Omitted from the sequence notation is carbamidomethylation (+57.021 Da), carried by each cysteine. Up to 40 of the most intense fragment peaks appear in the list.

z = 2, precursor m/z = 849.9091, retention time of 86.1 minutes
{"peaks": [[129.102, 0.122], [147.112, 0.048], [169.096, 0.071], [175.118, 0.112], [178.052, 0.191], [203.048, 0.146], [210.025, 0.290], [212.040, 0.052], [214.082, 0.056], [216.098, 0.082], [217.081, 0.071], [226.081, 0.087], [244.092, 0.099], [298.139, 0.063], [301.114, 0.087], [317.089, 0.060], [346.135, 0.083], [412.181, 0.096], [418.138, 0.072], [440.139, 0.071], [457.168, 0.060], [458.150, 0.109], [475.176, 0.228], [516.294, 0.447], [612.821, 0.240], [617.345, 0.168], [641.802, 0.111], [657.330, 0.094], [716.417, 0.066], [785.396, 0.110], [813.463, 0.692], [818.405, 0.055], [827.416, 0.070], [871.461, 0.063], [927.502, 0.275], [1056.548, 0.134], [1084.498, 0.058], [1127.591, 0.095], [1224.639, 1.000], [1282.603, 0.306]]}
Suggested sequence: SSGNEPAENPVTPMLR
Match probability: 99%
Modifications: none
Precursor error: -0.4 ppm
Cleavages seen: 10 of 15
Protein match: Protein arginine methyltransferase NDUFAF7, mitochondrial (NDUFAF7, Q7L592)
Position in protein: 30-45
Taxon: Homo sapiens
Neutral mass: 1697.804 Da
Peak assignments: {"169.096": "internal-PA", "175.118": "y1", "214.082": "b3-H2O", "216.098": "internal-NE-CO", "226.081": "internal-NE-H2O", "244.092": "internal-NE", "298.139": "internal-EPA", "301.114": "internal-GNE", "346.135": "b4", "412.181": "internal-NEPA", "457.168": "b5-H2O", "458.150": "b5-NH3", "475.176": "b5", "516.294": "y4", "612.821": "y11++", "617.345": "y5", "716.417": "y6", "813.463": "y7", "927.502": "y8", "1056.548": "y9", "1127.591": "y10", "1224.639": "y11"}

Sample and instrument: Organisms in this study: Homo sapiens and Mus musculus. Protein digestion was performed with trypsin. Mass spectrometer used: Q Exactive.